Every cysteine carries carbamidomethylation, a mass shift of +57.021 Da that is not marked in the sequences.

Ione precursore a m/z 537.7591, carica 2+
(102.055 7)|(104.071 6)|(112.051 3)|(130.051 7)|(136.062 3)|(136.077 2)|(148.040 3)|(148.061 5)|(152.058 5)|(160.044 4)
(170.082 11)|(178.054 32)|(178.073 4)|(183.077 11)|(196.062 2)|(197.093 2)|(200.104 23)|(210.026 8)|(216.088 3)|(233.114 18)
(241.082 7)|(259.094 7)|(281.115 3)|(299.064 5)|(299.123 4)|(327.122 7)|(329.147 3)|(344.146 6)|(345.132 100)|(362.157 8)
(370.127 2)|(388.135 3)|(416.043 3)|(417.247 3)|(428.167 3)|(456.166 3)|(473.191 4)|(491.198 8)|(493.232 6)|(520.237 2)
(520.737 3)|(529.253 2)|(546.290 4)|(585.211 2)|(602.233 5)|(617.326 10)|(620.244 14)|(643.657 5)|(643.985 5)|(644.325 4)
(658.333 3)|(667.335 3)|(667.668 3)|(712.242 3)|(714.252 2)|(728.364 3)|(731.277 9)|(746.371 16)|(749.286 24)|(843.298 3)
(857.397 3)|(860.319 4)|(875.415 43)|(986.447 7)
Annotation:
y1+: 148.061
y3+: 417.247
y4+: 546.290
y5+: 617.326
y6+: 746.371
y7+: 875.415
b2+: 200.104
b3+: 329.147
y1-H2O+: 130.051
y6-H2O+: 728.364
y7-H2O+: 857.397
y8-NH3+: 986.447
y8-H2O++: 493.232
b2-NH3+: 183.077
immonium E: 102.055
Possible identities:
- AQEEAERLE (0.99)
Modifications: none; Elemental formula: C43H71N13O19; Precursor error: +4.4 ppm; Intensity explained: 29%; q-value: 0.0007; Protein: Ezrin (EZR, P15311); Residues: 382-390; Protein's organism: Homo sapiens; Measured neutral mass: 1073.504 Da

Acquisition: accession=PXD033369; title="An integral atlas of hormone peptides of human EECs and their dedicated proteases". Biological source: Homo sapiens. Human ileum-derived organoids with doxycycline-inducible NEUROG3 were differentiated into enteroendocrine cells to study prohormone processing. CRISPR-Cas9 knockouts of hormone-processing proteases (PCSK1, PCSK2, PCSK1/PCSK2, CPE, CPB1 and others) were compared with parental and wild-type sibling clones by peptidomics of intracellular lysates and stimulated secretomes, in technical triplicates. The sample: genotype: PCSK1 knockout. The digest was prepared with trypsin. Instrument: Orbitrap Exploris 480.